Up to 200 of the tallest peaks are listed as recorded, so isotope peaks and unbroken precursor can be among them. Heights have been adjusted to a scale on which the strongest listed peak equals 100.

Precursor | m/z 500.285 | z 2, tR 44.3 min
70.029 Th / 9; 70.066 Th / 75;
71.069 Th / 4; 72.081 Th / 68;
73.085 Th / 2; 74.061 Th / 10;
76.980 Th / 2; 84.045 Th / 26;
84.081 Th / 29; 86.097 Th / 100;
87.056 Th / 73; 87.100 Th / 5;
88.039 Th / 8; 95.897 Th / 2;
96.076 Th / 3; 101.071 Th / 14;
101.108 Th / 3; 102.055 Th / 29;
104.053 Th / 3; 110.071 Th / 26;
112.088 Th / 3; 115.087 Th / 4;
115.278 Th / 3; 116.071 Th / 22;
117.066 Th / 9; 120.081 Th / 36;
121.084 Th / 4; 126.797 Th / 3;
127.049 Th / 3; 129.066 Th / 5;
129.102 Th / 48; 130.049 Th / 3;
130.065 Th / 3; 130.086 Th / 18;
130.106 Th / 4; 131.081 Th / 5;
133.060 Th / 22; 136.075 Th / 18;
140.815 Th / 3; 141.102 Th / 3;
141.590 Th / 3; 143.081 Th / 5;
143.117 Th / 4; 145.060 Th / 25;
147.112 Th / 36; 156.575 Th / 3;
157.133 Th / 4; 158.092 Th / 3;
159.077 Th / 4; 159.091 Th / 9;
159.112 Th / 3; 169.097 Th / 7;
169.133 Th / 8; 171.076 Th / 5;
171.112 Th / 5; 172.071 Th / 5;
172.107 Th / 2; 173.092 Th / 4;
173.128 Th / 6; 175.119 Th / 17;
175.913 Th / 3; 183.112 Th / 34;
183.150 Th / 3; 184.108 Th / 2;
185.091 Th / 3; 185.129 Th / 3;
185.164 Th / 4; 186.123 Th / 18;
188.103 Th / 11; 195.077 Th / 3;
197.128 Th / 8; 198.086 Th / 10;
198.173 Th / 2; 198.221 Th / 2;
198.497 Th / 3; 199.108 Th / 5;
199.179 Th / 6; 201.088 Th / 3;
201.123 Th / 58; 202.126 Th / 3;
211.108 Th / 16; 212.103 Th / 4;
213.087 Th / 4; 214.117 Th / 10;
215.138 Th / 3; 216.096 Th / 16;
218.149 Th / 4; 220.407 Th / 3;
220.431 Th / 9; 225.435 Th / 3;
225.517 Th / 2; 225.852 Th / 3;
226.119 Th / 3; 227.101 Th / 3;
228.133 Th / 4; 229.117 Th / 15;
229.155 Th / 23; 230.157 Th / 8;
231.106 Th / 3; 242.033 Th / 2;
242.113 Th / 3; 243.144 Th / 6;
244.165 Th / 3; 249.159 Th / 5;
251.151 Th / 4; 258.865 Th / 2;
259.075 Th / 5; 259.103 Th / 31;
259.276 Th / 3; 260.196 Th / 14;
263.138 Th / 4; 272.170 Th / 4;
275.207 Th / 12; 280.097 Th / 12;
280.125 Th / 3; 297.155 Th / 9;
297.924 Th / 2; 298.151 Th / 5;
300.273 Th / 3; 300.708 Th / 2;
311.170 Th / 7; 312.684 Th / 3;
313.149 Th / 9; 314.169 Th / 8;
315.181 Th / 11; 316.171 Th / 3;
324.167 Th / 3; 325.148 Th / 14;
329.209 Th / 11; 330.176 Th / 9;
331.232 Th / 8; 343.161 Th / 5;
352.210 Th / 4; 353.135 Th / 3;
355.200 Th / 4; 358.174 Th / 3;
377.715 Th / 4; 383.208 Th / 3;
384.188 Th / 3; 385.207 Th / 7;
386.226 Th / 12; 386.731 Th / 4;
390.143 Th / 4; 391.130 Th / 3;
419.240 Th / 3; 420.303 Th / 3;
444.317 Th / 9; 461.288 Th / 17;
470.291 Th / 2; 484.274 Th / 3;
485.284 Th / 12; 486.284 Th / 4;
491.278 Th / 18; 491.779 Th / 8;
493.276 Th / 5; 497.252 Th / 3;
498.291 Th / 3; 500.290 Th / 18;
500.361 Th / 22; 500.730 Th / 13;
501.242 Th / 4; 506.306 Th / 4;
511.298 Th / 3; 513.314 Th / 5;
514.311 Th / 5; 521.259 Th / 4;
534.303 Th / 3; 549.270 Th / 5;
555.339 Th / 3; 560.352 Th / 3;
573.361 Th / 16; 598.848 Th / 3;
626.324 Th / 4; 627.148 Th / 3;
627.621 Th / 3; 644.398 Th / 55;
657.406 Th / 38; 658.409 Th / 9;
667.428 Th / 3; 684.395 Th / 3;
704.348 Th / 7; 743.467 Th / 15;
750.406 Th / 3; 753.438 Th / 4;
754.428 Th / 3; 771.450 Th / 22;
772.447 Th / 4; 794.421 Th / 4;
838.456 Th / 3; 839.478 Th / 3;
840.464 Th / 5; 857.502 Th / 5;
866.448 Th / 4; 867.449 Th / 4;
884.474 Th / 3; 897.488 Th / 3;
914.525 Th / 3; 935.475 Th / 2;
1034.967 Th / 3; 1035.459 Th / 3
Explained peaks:
| m/z | ion |
|---|---|
| 147.112 | y1+ +K |
| 275.207 | y2+ +K |
| 461.288 | y3+ +W |
| 560.352 | y4+ +V |
| 657.406 | y5+ +P |
| 329.209 | y5++ |
| 771.450 | y6+ +N |
| 386.226 | y6++ |
| 229.117 | b2+ +EV |
| 343.161 | b3+ +N |
| 129.102 | y1-H2O+ |
| 130.086 | y1-NH3+ |
| 272.170 | y4-NH3++ |
| 754.428 | y6-NH3+ |
| 377.715 | y6-NH3++ |
| 211.108 | b2-H2O+ |
| 325.148 | b3-H2O+ |
| 102.055 | a1+ |
| 201.123 | a2+ |
| 491.278 | prec-H2O++ |
| 311.170 | VNP internal |
| 383.208 | PVW internal |
| 497.252 | NPVW internal |
| 511.298 | PVWK internal |
| 70.066 | imm P |
| 72.081 | imm V |
| 84.045 | imm E-H2O |
| 84.081 | imm K-NH3 |
| 87.056 | imm N |
| 101.108 | imm K |
| 159.091 | imm W |
| 71.069 | imm P isotope |
| 73.085 | imm V isotope |
| 202.126 | a2+ isotope |
| 386.731 | y6++ isotope |
| 491.779 | prec-H2O++ isotope |
| 658.409 | y5+ isotope |
| 772.447 | y6+ isotope |
Possible identities:
1. EVNPVWKK - 0.95
PTMs: none | Share of listed intensity explained: 38% | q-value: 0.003 | Neutral mass: 998.555 Da | Order not fixed by the main ion series: E1-V2

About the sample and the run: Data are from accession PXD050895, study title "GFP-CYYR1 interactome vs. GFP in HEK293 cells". The sample was obtained from Homo sapiens. The sample: strain: HEK293; material: cell lysate; extract: GFP-Trap affinity pull-down. Proteins were digested with trypsin. Acquisition details: instrument Q Exactive HF-X, fragmentation HCD.